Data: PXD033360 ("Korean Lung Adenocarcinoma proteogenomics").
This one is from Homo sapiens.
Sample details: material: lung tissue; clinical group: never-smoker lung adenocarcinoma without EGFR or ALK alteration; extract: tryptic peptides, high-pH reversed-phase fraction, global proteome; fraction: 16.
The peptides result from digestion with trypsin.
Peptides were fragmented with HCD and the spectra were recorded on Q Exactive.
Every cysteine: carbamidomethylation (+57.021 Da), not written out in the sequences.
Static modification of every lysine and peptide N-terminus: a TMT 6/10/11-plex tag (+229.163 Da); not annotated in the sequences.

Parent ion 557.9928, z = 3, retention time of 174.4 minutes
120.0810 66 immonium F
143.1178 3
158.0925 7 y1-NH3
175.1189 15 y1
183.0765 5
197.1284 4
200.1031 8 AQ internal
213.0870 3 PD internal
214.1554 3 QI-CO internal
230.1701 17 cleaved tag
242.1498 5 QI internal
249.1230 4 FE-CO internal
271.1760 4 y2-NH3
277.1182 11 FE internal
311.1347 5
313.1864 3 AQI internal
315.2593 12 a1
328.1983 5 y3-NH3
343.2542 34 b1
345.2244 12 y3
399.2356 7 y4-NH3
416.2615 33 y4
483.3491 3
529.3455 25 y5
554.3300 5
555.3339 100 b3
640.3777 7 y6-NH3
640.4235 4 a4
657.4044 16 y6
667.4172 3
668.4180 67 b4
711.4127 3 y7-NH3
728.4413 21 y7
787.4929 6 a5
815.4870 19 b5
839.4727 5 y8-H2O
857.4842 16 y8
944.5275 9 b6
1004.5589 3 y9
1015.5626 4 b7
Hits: {"LPDIFEAQIAGLR": "99%"}
Elemental formula: C74[13C]4H127N18[15N]O21; Matched intensity: 95%; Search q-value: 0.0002; Organism: Homo sapiens; Observed mass: 1670.957 Da; Stretches of unproven order: P2-D3, G11-L12